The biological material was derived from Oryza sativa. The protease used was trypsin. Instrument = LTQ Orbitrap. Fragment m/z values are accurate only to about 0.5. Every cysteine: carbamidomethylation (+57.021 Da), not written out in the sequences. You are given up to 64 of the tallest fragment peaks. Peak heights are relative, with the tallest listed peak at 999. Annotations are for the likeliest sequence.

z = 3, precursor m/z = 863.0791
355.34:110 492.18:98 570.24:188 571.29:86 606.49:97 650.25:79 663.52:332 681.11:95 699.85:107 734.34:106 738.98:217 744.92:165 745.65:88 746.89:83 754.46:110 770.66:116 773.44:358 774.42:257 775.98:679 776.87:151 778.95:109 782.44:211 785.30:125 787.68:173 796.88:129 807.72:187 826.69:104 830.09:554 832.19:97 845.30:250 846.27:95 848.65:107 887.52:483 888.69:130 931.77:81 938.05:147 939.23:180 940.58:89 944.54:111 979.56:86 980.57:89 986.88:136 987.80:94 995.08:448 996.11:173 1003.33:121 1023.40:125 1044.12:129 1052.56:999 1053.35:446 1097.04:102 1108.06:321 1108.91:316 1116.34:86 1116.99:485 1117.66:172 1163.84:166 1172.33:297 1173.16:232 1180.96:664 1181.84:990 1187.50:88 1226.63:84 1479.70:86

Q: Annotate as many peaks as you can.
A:
492.18	y(4)
754.46	y(6) +YV
940.58	y(8) +GE
663.52	y(12)²⁺
773.44	y(14)²⁺ +GY
830.09	y(15)²⁺ +L
887.52	y(16)²⁺ +D
938.05	y(17)²⁺ +T
995.08	y(18)²⁺ +N
1052.56	y(19)²⁺ +D
1116.99	y(20)²⁺ +Q
1180.96	y(21)²⁺ +E
1097.04	b(20)-H2O²⁺
744.92	y(13)²⁺ or y(20)³⁺

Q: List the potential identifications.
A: LLEQDNTDLGYDAAKGEYVDMVK (0.99)

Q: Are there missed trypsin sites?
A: missed=1; after K15.